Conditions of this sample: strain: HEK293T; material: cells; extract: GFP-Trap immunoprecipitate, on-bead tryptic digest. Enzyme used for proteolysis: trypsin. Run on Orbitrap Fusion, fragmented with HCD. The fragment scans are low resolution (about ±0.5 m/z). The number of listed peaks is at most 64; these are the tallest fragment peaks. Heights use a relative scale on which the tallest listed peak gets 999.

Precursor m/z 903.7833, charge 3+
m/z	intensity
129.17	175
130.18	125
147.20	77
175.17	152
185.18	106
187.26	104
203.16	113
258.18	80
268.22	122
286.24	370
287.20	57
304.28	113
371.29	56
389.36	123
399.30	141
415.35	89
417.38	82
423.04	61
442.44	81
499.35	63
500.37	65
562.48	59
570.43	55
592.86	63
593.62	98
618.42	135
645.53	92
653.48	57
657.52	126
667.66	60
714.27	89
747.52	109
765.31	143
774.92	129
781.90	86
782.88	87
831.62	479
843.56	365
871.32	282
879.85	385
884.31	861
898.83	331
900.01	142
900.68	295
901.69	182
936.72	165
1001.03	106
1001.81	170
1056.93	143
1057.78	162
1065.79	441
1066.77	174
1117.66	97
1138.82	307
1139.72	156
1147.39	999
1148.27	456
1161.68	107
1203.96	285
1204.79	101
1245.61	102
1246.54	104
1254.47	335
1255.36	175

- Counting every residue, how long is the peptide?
  Number of residues: 22.

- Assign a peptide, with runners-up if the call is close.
  TTTIYEEDKRNLQQELETQNQK 99%

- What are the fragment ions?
  1147.39: y18++
1065.79: y17++
286.24: b3-H2O
1254.47: y20++
1203.96: y19++
936.72: y15++
175.17: a2
765.31: y18+++
399.30: b4-H2O
618.42: y5
389.36: y3
304.28: b3
203.16: b2
747.52: y6
1001.03: y16++
185.18: b2-H2O
1245.61: y10
1117.66: y9
417.38: b4
258.18: y2-NH3
147.20: y1
500.37: y4-NH3
499.35: y4-H2O
562.48: b5-H2O
371.29: y3-H2O

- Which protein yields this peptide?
  Kinesin-like protein KIF23 (KIF23, Q02241), residues 578 to 599.

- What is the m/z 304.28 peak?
  Identity of m/z 304.28: b3 - the first 3 residues (TTT), charge 1+.

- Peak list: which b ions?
  b2, b3 and b4.